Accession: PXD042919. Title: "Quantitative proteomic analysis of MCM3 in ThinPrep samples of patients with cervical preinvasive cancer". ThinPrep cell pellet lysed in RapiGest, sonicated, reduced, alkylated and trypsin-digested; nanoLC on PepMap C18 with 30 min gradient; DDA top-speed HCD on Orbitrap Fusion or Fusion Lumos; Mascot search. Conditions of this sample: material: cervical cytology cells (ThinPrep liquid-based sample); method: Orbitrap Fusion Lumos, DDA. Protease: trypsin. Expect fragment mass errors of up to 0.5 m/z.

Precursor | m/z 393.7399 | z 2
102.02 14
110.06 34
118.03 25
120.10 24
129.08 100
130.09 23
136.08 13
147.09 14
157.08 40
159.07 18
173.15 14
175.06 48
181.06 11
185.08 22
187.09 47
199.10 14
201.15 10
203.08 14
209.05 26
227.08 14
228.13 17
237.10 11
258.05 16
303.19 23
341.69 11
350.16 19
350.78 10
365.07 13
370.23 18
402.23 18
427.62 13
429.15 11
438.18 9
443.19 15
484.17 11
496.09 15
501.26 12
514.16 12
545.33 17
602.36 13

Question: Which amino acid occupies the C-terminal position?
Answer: Valine, written V.

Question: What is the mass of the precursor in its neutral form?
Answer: 785.465 Da, where the mass equals 2 times (m/z − 1.00728).

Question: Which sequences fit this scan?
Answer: SPTVVKGV (very strong, 99%)

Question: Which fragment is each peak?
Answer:
- y2, 175.06
- a2, 157.08
- y1, 118.03
- y3, 303.19
- b2, 185.08
- y7^2, 350.16
- y4, 402.23
- a3, 258.05
- y6, 602.36
- y5, 501.26
- b5, 484.17

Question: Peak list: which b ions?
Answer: b2 and b5.

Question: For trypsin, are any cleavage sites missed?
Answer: The chain stayed uncut after K6, which makes 1.

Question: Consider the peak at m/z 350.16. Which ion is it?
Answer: m/z 350.16 is identified as y7^2, representing the last 7 residues (PTVVKGV), charge 2+.

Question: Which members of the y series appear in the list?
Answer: y1, y2, y3, y4, y5, y6 and y7.